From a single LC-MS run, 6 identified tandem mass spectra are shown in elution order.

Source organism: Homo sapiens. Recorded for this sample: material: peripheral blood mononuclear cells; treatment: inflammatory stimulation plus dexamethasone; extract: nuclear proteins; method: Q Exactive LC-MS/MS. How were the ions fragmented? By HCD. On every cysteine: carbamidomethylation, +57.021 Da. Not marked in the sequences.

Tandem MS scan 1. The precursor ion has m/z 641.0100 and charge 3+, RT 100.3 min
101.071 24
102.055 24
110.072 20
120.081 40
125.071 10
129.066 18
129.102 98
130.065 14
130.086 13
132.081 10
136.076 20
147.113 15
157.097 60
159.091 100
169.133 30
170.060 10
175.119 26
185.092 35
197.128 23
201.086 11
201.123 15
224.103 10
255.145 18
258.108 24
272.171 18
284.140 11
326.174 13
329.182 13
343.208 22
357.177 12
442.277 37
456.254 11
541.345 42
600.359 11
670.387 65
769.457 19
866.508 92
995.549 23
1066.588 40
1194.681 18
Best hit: SPWGAEVKAEPVEVVAPR
Estimated probability: 99%
Close rivals: none found
Theoretical neutral mass: 1920.0105 Da
Share of listed intensity explained: 72%
Backbone bonds with an ion: 12 of 17
Organism: Homo sapiens
Peaks accounted for:
| m/z | ion |
|---|---|
| 175.12 | y1 |
| 272.17 | y2 |
| 343.21 | y3 |
| 442.28 | y4 |
| 541.35 | y5 |
| 670.39 | y6 |
| 769.46 | y7 |
| 866.51 | y8 |
| 995.55 | y9 |
| 1066.59 | y10 |
| 1194.68 | y11 |
| 185.09 | b2 |
| 255.15 | y2-NH3 |
| 157.10 | a2 |
| 101.07 | int(GA-CO) |
| 129.07 | int(GA) |
| 169.13 | int(PV-CO) |
| 197.13 | int(PV) |
| 201.09 | int(AE) |
| 258.11 | int(GAE) |
| 284.14 | int(PW) |
| 329.18 | int(KAE) |
| 357.18 | int(GAEV) |
| 102.06 | imm(E) |
| 159.09 | imm(W) |

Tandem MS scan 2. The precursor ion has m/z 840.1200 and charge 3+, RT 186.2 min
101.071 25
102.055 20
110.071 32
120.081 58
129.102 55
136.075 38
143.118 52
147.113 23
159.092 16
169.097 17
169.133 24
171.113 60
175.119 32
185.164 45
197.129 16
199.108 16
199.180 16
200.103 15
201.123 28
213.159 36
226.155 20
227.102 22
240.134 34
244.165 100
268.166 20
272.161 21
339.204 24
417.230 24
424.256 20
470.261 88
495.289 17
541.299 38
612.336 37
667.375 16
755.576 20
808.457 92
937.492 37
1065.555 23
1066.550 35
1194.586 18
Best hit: AVTPAAIAAATTTLAQEEPVAAPEPK
Estimated probability: 90%
Close rivals: none found
Theoretical neutral mass: 2517.3326 Da
Share of listed intensity explained: 72%
Backbone bonds with an ion: 10 of 25
Organism: Homo sapiens
Peaks accounted for:
| m/z | ion |
|---|---|
| 147.11 | y1 |
| 244.17 | y2 |
| 470.26 | y4 |
| 541.30 | y5 |
| 612.34 | y6 |
| 808.46 | y8 |
| 937.49 | y9 |
| 1066.55 | y10 |
| 171.11 | b2 |
| 272.16 | b3 |
| 129.10 | y1-H2O |
| 226.16 | y2-H2O |
| 143.12 | a2 |
| 169.10 | int(PA) |
| 169.13 | int(PV-CO) |
| 197.13 | int(PV) |
| 199.11 | int(TP) |
| 200.10 | int(AQ) |
| 201.12 | int(VT) |
| 227.10 | int(EP) |
| 240.13 | int(PAA) |
| 268.17 | int(PVA) |
| 339.20 | int(PVAA) |
| 424.26 | int(PAAIA) |
| 495.29 | int(PAAIAA) |
| 101.07 | imm(Q) |
| 102.06 | imm(E) |

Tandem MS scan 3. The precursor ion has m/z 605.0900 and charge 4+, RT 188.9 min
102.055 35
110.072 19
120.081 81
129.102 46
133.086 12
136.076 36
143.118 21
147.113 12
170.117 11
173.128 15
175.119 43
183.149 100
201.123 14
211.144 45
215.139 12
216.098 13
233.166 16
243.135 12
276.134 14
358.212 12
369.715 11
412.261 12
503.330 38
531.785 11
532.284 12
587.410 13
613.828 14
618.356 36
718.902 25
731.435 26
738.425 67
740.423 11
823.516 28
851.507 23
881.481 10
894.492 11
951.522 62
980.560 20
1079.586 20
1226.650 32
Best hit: VGTRPINLEPIFQGYIDSLKR via the M+1 peak
Estimated probability: 90%
Close rivals: none found
Theoretical neutral mass: 2415.3274 Da
Share of listed intensity explained: 86%
Backbone bonds with an ion: 11 of 20
Organism: Homo sapiens
Peaks accounted for:
| m/z | ion |
|---|---|
| 175.12 | y1 |
| 503.33 | y4 |
| 618.36 | y5 |
| 731.44 | y6 |
| 894.49 | y7 |
| 951.52 | y8 |
| 1079.59 | y9 |
| 1226.65 | y10 |
| 613.83 | y10(2+) |
| 718.90 | y12(2+) |
| 738.43 | b7 |
| 369.72 | b7(2+) |
| 851.51 | b8 |
| 980.56 | b9 |
| 531.79 | y9-NH3(2+) |
| 129.10 | a2 |
| 823.52 | a8 |
| 173.13 | int(SL-CO) |
| 183.15 | int(PI-CO) |
| 201.12 | int(SL) |
| 211.14 | int(PI) |
| 215.14 | int(LE-CO) |
| 243.14 | int(LE) |
| 276.13 | int(FQ) |
| 358.21 | int(PIF) |
| 102.06 | imm(E) |
| 120.08 | imm(F) |
| 136.08 | imm(Y) |
| 532.28 | y9-NH3(2+) iso1 |

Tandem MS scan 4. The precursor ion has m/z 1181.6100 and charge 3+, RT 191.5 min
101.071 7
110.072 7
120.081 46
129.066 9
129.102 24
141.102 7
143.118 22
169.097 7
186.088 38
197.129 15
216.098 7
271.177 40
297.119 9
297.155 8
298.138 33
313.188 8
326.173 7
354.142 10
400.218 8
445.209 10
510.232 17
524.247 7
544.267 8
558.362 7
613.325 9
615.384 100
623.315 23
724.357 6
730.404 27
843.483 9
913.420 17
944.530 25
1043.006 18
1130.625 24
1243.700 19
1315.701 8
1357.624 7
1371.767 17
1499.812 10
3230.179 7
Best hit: GAGLEGGVTGNPAEFVVNTSNAGAGALSVTIDGPSKVK via the M+1 peak
Estimated probability: 85%
Close rivals: none found
Theoretical neutral mass: 3540.8060 Da
Share of listed intensity explained: 69%
Backbone bonds with an ion: 13 of 37
Organism: Homo sapiens
Peaks accounted for:
| m/z | ion |
|---|---|
| 558.36 | y5 |
| 615.38 | y6 |
| 730.40 | y7 |
| 843.48 | y8 |
| 944.53 | y9 |
| 1130.63 | y11 |
| 1243.70 | y12 |
| 1371.77 | y14 |
| 1499.81 | y16 |
| 129.07 | b2 |
| 186.09 | b3 |
| 913.42 | b11 |
| 1357.62 | b15 |
| 129.10 | y1-H2O |
| 524.25 | b7-H2O |
| 623.32 | b8-H2O |
| 724.36 | b9-H2O |
| 101.07 | a2 |
| 141.10 | int(PA-CO) |
| 169.10 | int(PA) |
| 298.14 | int(PAE) |
| 544.27 | int(PAEFV) |
| 120.08 | imm(F) |

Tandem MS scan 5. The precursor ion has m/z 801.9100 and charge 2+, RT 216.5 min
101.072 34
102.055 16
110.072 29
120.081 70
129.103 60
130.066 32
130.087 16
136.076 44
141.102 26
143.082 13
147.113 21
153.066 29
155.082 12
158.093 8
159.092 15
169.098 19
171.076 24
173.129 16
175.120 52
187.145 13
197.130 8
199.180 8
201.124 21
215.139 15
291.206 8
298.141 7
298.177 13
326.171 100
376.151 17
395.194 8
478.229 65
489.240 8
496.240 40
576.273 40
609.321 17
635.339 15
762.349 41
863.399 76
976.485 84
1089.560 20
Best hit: [-17.0265]-QLTSTIITWSENAR
Estimated probability: 99%
Close rivals: none found
Theoretical neutral mass: 1601.8049 Da
Share of listed intensity explained: 52%
Backbone bonds with an ion: 8 of 13
Organism: Homo sapiens
Peaks accounted for:
| m/z | ion |
|---|---|
| 175.12 | y1 |
| 489.24 | y4 |
| 576.27 | y5 |
| 762.35 | y6 |
| 863.40 | y7 |
| 976.49 | y8 |
| 1089.56 | y9 |
| 326.17 | b3 |
| 158.09 | y1-NH3 |
| 395.19 | b4-H2O |
| 496.24 | b5-H2O |
| 609.32 | b6-H2O |
| 197.13 | a2 |
| 298.18 | a3 |
| 187.15 | int(LT-CO) |
| 215.14 | int(LT) |
| 101.07 | imm(Q) |
| 102.06 | imm(E) |
| 159.09 | imm(W) |

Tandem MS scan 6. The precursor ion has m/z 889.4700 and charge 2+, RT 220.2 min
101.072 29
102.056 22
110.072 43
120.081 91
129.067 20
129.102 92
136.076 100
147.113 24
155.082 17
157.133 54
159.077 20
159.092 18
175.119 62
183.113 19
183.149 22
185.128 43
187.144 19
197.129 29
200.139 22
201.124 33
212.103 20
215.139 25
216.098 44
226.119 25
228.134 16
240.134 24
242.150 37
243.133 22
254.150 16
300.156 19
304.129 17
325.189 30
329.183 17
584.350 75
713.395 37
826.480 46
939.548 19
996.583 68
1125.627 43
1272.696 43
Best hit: ALGTYFEGLLEGPALAR
Estimated probability: 90%
Close rivals: none found
Theoretical neutral mass: 1776.9410 Da
Share of listed intensity explained: 62%
Backbone bonds with an ion: 9 of 16
Organism: Homo sapiens
Peaks accounted for:
| m/z | ion |
|---|---|
| 175.12 | y1 |
| 584.35 | y6 |
| 713.40 | y7 |
| 826.48 | y8 |
| 996.58 | y10 |
| 1125.63 | y11 |
| 1272.70 | y12 |
| 185.13 | b2 |
| 242.15 | b3 |
| 325.19 | b4-H2O |
| 157.13 | a2 |
| 155.08 | int(GP) |
| 159.08 | int(GT) |
| 215.14 | int(LE-CO) |
| 226.12 | int(GPA) |
| 243.13 | int(LE) |
| 300.16 | int(EGL) |
| 102.06 | imm(E) |
| 120.08 | imm(F) |
| 136.08 | imm(Y) |